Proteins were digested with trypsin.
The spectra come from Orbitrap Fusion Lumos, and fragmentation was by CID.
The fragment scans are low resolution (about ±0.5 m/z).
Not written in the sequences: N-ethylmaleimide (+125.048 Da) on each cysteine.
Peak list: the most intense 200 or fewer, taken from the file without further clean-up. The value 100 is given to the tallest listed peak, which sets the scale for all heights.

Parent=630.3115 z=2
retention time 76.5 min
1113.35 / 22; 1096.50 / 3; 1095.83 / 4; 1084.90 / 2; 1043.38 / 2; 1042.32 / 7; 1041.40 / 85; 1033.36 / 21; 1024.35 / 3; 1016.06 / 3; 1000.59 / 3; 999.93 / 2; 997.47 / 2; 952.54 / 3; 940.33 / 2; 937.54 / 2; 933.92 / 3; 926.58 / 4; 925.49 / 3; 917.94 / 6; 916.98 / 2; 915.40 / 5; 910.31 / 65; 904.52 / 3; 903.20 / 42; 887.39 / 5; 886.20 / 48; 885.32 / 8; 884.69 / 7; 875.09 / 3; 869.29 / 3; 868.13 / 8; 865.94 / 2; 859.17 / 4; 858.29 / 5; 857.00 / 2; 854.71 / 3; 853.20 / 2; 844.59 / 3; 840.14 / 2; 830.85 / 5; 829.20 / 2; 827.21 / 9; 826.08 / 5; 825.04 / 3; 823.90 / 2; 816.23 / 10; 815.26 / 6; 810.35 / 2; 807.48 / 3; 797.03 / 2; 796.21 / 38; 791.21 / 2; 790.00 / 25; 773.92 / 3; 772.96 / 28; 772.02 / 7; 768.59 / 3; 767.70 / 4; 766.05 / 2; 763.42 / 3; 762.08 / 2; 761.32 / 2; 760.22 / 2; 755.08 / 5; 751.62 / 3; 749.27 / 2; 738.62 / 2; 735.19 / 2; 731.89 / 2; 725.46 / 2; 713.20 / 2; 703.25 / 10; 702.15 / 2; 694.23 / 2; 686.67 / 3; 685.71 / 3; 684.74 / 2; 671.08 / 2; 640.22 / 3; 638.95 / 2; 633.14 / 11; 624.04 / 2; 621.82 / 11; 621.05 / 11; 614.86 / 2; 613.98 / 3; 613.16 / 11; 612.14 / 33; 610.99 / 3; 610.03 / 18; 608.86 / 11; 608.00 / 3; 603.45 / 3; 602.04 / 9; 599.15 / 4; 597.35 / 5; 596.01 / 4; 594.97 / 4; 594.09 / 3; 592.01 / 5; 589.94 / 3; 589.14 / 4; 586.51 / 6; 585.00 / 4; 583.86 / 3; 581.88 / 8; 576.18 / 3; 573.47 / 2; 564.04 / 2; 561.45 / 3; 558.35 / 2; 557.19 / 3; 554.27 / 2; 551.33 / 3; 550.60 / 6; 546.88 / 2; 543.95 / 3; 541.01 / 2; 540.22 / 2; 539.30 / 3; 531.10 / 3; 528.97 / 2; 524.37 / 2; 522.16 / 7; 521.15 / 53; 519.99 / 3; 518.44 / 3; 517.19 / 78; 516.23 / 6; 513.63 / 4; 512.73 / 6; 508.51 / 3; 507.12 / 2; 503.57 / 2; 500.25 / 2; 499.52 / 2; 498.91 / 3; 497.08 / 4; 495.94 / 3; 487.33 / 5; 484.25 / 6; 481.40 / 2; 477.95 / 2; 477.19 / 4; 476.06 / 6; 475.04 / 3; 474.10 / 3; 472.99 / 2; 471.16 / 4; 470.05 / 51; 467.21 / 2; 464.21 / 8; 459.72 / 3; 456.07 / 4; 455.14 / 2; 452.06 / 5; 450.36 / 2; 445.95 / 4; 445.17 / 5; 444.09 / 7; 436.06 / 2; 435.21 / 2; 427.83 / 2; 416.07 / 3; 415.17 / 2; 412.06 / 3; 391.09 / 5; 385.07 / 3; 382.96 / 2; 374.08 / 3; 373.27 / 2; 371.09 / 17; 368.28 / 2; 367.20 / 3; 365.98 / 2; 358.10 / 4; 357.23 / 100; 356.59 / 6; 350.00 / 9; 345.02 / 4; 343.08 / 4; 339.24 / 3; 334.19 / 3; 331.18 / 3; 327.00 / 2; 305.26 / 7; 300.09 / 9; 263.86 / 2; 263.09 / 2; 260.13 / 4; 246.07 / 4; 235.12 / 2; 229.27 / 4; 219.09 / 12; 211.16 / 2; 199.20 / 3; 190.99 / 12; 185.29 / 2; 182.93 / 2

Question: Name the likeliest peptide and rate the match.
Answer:
- SMMNYYLPLK (prob. 99%)

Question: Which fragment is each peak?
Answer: 357.23 -> y3, 1041.40 -> y8, 910.31 -> y7, 521.15 -> y8²⁺, 470.05 -> y4, 886.20 -> b7-NH3, 903.20 -> b7, 796.21 -> y6, 772.96 -> b6-NH3, 790.00 -> b6, 1113.35 -> b9, 610.03 -> b5-NH3, 219.09 -> b2, 190.99 -> a2, 633.14 -> y5, 621.05 -> parent-H2O²⁺, 608.86 -> b5-H2O, 350.00 -> b3, 1042.32 -> y8 isotope, 887.39 -> b7-NH3 isotope, 358.10 -> y3 isotope, 471.16 -> y4 isotope, 773.92 -> b6-NH3 isotope, 610.99 -> b5-NH3 isotope, 797.03 -> y6 isotope

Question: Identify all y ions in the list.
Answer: y3, y4, y5, y6, y7 and y8.